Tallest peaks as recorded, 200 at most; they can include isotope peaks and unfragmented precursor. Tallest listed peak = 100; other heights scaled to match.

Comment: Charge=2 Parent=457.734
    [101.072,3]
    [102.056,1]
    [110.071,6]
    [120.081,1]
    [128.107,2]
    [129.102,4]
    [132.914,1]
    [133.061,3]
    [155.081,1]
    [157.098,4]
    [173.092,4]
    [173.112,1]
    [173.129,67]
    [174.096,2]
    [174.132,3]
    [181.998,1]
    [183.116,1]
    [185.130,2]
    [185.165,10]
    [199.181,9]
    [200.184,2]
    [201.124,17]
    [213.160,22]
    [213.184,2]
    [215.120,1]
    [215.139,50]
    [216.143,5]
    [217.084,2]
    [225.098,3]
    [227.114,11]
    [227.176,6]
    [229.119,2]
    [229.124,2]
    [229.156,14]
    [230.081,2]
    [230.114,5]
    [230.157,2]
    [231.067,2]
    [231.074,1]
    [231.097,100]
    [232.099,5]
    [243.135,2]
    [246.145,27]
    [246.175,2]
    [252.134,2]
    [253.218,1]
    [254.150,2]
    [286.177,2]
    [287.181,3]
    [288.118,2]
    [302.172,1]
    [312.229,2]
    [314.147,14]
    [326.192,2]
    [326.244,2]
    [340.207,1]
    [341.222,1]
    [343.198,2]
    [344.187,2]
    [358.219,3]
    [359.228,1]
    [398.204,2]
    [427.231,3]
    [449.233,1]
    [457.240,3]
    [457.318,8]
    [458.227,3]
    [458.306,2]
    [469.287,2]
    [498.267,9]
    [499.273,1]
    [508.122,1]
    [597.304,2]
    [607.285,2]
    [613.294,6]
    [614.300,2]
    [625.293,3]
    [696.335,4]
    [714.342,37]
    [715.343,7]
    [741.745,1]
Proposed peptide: TVTDAISHA (99%)
Modified residues: none
Calculated monoisotopic mass: 913.4505 Da
Intensity explained: 35%
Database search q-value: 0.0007
Observed mass: 913.453 Da
Termini: one end was not made by the enzyme
Matched peaks: 173.129 = a2; 714.342 = y7; 201.124 = b2; 314.147 = y3; 227.114 = y2; 498.267 = y5; 715.343 = y7 isotope; 613.294 = y6; 110.071 = imm(H); 696.335 = y7-H2O; 427.231 = y4; 174.132 = a2 isotope; 288.118 = internal TDA; 614.300 = y6 isotope; 398.204 = y8-H2O 2+; 302.172 = b3; 499.273 = y5 isotope

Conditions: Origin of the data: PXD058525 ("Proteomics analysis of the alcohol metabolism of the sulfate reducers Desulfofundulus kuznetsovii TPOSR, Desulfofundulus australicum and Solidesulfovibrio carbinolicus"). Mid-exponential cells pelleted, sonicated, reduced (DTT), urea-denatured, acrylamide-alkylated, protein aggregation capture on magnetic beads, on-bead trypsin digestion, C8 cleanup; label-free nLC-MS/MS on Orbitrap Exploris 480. Digestion was done with trypsin. Fragmentation: HCD; instrument: Orbitrap Exploris 480.